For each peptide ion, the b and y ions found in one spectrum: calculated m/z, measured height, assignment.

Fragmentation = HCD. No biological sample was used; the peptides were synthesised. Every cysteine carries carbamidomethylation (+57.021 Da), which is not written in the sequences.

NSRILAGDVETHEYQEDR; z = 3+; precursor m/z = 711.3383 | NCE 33
m/z=175.119; i=3601; annotation=y1 | m/z=202.082; i=200; annotation=b2 | m/z=290.146; i=2600; annotation=y2 | m/z=358.183; i=600; annotation=b3 | m/z=414.222; i=800; annotation=b8^2 | m/z=419.188; i=600; annotation=y3 | m/z=463.756; i=200; annotation=b9^2 | m/z=471.267; i=400; annotation=b4 | m/z=488.710; i=4399; annotation=y7^2 | m/z=528.278; i=400; annotation=b10^2 |
m/z=539.233; i=3799; annotation=y8^2 | m/z=547.247; i=1500; annotation=y4 | m/z=578.801; i=500; annotation=b11^2 | m/z=584.352; i=1000; annotation=b5 | m/z=603.755; i=700; annotation=y9^2 | m/z=647.331; i=1600; annotation=b12^2 | m/z=653.289; i=2300; annotation=y10^2 | m/z=655.389; i=700; annotation=b6 | m/z=710.310; i=7002; annotation=y5 | m/z=711.852; i=3601; annotation=b13^2 |
m/z=739.313; i=300; annotation=y12^2 | m/z=774.832; i=500; annotation=y13^2 | m/z=793.384; i=700; annotation=b14^2 | m/z=827.437; i=10000; annotation=b8 | m/z=831.374; i=500; annotation=y14^2 | m/z=839.353; i=7300; annotation=y6 | m/z=857.413; i=500; annotation=b15^2 | m/z=887.916; i=100; annotation=y15^2 | m/z=921.935; i=500; annotation=b16^2 | m/z=926.505; i=2100; annotation=b9 |
m/z=976.412; i=3401; annotation=y7 | m/z=979.448; i=800; annotation=b17^2 | m/z=1055.548; i=3401; annotation=b10 | m/z=1077.460; i=2100; annotation=y8 | m/z=1156.596; i=2300; annotation=b11 | m/z=1206.502; i=800; annotation=y9

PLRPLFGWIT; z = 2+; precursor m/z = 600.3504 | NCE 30
m/z=120.066; i=1700; annotation=y1 | m/z=211.144; i=600; annotation=b2 | m/z=233.150; i=2200; annotation=y2 | m/z=362.729; i=200; annotation=b6^2 | m/z=367.245; i=1100; annotation=b3 | m/z=391.240; i=800; annotation=b7^2 | m/z=484.279; i=5498; annotation=b8^2 | m/z=540.821; i=1200; annotation=b9^2 | m/z=577.382; i=500; annotation=b5 | m/z=724.450; i=900; annotation=b6 |
m/z=781.472; i=4099; annotation=b7 | m/z=833.456; i=100; annotation=y7 | m/z=967.551; i=10000; annotation=b8 | m/z=989.557; i=300; annotation=y8 | m/z=1080.635; i=900; annotation=b9

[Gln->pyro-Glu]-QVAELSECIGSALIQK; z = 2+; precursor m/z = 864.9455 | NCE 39
m/z=147.113; i=2400; annotation=y1 | m/z=211.108; i=1100; annotation=b2 | m/z=275.171; i=4399; annotation=y2 | m/z=282.145; i=8198; annotation=b3 | m/z=388.255; i=3799; annotation=y3 | m/z=411.187; i=10000; annotation=b4 | m/z=501.340; i=2300; annotation=y4 | m/z=524.271; i=2900; annotation=b5 | m/z=572.377; i=1100; annotation=y5 | m/z=611.304; i=1000; annotation=b6 |
m/z=659.409; i=800; annotation=y6 | m/z=716.430; i=4700; annotation=y7 | m/z=829.514; i=1400; annotation=y8 | m/z=989.545; i=1300; annotation=y9 | m/z=1118.587; i=900; annotation=y10 | m/z=1205.620; i=1500; annotation=y11

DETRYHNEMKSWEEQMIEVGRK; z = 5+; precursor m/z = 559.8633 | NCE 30
m/z=147.113; i=1794; annotation=y1 | m/z=230.156; i=1538; annotation=y4^2 | m/z=245.077; i=641; annotation=b2 | m/z=294.677; i=513; annotation=y5^2 | m/z=351.219; i=769; annotation=y6^2 | m/z=360.235; i=2563; annotation=y3 | m/z=401.678; i=897; annotation=b6^2 | m/z=416.739; i=256; annotation=y7^2 | m/z=458.699; i=897; annotation=b7^2 | m/z=459.304; i=5386; annotation=y4 |
m/z=502.226; i=256; annotation=b4 | m/z=523.220; i=897; annotation=b8^2 | m/z=526.565; i=256; annotation=b12^3 | m/z=545.290; i=641; annotation=y9^2 | m/z=569.579; i=641; annotation=b13^3 | m/z=588.346; i=10000; annotation=y5 | m/z=588.741; i=385; annotation=b9^2 | m/z=609.811; i=641; annotation=y10^2 | m/z=612.593; i=2179; annotation=b14^3 | m/z=652.788; i=385; annotation=b10^2 |
m/z=655.279; i=5513; annotation=b15^3 | m/z=665.320; i=1025; annotation=y16^3 | m/z=698.960; i=1538; annotation=b16^3 | m/z=701.430; i=1794; annotation=y6 | m/z=746.367; i=256; annotation=y12^2 | m/z=802.348; i=256; annotation=b6 | m/z=832.471; i=385; annotation=y7 | m/z=853.865; i=513; annotation=b13^2 | m/z=918.386; i=1025; annotation=b14^2 | m/z=982.416; i=2307; annotation=b15^2 |
m/z=1047.936; i=513; annotation=b16^2